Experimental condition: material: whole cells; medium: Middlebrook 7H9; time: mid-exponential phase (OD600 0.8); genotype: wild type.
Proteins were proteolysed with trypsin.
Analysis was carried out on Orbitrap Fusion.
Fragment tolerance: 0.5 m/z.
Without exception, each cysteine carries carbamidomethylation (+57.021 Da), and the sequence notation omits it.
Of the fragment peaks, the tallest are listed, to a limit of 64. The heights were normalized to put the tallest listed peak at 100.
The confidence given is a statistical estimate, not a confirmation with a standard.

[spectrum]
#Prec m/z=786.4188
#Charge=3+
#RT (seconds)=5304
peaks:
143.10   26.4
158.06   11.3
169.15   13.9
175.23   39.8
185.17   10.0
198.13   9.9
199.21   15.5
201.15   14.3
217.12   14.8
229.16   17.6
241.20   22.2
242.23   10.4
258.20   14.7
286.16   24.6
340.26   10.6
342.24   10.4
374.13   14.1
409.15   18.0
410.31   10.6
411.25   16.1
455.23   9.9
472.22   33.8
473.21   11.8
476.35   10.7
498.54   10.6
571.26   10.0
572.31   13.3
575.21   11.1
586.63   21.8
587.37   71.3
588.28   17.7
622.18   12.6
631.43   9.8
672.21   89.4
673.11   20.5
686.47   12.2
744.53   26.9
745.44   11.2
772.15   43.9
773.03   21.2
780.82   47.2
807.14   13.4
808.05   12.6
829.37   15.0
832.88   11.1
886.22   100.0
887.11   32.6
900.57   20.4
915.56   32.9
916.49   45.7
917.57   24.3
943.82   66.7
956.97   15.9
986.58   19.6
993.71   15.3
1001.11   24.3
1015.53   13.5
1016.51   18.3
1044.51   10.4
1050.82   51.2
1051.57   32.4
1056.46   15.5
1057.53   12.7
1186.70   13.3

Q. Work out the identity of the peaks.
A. 175.23 = y1 +R, 744.53 = y8, 986.58 = y10 +LE, 1186.70 = y12 +AE, 672.21 = y13++ +R, 886.22 = y17++, 943.82 = y18++ +D, 1001.11 = y19++ +D, 1050.82 = y20++ +V, 258.20 = b2 +TR, 472.22 = b4 +VD, 587.37 = b5 +D, 1015.53 = b9, 586.63 = b10++ +R, 622.18 = b11++ +A, 686.47 = b12++ +E, 956.97 = b17++, 229.16 = y2-NH3, 241.20 = b2-NH3, 340.26 = b3-NH3, 900.57 = b8 or b16++, 780.82 = precursor-H2O+++, 473.21 = b4 iso1, 588.28 = b5 iso1, 745.44 = y8 iso1

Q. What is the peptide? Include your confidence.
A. TRVDDLLSDRAELESVLAAGAR
Probability correct: 0.99
Close rivals: none

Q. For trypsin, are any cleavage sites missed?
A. 2: after R2 and R10.